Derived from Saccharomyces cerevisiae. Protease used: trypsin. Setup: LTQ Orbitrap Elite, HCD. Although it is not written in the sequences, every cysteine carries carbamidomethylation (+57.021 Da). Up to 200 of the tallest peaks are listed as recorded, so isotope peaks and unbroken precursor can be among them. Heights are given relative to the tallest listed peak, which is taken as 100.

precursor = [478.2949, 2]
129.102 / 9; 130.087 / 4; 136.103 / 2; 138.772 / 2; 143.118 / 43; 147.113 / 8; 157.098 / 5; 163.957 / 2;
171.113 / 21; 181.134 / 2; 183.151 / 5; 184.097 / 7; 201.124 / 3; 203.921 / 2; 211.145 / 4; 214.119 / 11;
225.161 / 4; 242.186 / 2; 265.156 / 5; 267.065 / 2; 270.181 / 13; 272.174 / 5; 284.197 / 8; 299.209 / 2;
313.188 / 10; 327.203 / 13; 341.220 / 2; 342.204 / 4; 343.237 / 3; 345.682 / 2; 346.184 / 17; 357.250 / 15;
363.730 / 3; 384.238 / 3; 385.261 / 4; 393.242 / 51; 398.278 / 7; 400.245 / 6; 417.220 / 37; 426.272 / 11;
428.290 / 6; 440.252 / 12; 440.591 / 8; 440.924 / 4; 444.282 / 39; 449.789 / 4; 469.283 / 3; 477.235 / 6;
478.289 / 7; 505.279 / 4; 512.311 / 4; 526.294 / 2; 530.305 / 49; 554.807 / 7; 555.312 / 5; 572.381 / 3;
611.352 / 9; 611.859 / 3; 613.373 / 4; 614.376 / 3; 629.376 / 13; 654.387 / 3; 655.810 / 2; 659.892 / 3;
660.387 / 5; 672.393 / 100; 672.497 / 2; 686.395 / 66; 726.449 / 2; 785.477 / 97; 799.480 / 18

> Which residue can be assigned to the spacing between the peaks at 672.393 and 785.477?
It works out to 113.084, which fits leucine or isoleucine (L/I) (residue mass 113.084).

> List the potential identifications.
- GLIK(+100.02)SPIK, probability 99%

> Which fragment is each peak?
y1-H2O at 129.102, y1-NH3 at 130.087, a2 at 143.118, y1 at 147.113, b2 at 171.113, int(PI-CO) at 183.151, int(PI) at 211.145, y2-H2O at 242.186, b3 at 284.197, int(IK(+100.02)) at 342.204, y3 at 357.250, y6-H2O++ at 384.238, y6++ at 393.242, y4-H2O at 426.272, y4 at 444.282, y7++ at 449.789, b4 at 512.311, y5-H2O at 654.387, y5 at 672.393, y6 at 785.477

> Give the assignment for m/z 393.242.
The m/z 393.242 peak is y6++, meaning the last 6 residues (IKSPIK), charge 2+.

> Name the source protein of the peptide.
Alcohol dehydrogenase 3, mitochondrial (ADH3, P07246), residues 339 to 346.

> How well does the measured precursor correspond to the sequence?
That is an error of +0.3 ppm, since the calculated m/z is 478.2948.

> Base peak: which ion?
The peak at m/z 672.393 belongs to y5, i.e. the last 5 residues (KSPIK), charge 1+.